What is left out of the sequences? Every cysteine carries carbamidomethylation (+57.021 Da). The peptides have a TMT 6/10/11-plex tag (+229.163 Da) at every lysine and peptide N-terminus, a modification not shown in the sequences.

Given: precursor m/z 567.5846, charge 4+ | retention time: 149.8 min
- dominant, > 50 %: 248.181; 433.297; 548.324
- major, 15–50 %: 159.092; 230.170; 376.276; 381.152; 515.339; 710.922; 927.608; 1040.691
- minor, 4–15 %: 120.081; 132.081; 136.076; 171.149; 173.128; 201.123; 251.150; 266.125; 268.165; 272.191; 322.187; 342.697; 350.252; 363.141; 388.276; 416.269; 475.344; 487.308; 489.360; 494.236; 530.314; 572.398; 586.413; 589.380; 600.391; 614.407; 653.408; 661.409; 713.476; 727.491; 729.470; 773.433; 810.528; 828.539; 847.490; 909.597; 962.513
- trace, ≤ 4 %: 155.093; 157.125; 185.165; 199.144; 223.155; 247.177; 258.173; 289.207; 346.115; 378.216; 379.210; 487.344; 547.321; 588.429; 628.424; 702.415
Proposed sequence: VVSVLTVLHQDWLN[Deamidated]GK
Confidence: almost certain
Modified residues: deamidation on N14
Intensity explained: 62%
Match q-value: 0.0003
Residues whose order the peaks leave open: V1-S3
Assignments:
- W immonium, 159.09
- TV-28 internal, 173.13
- TV internal, 201.12
- LH-28 internal, 223.16
- whole tag, 230.17
- LH internal, 251.15
- HQ internal, 266.13
- y1, 376.28
- LHQ internal, 379.21
- HQD internal, 381.15
- y2-17, 416.27
- y2, 433.30
- a3, 487.34
- LHQD internal, 494.24
- b3, 515.34
- y3-18, 530.31
- y3, 548.32
- a4, 586.41
- b9^2, 589.38
- b4, 614.41
- b10^2, 653.41
- y4, 661.41
- b11-17^2, 702.42
- b11^2, 710.92
- b5, 727.49
- b6-18, 810.53
- b6, 828.54
- y5, 847.49
- b7-18, 909.60
- b7, 927.61
- y6, 962.51
- b8, 1040.69

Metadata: Species: Homo sapiens. The sample: material: lung tissue; clinical group: never-smoker lung adenocarcinoma without EGFR or ALK alteration; extract: tryptic peptides, high-pH reversed-phase fraction, global proteome; fraction: 3. The protein sample was treated with trypsin for digestion. The peptide ions were fragmented by HCD; the mass spectrometer was Q Exactive.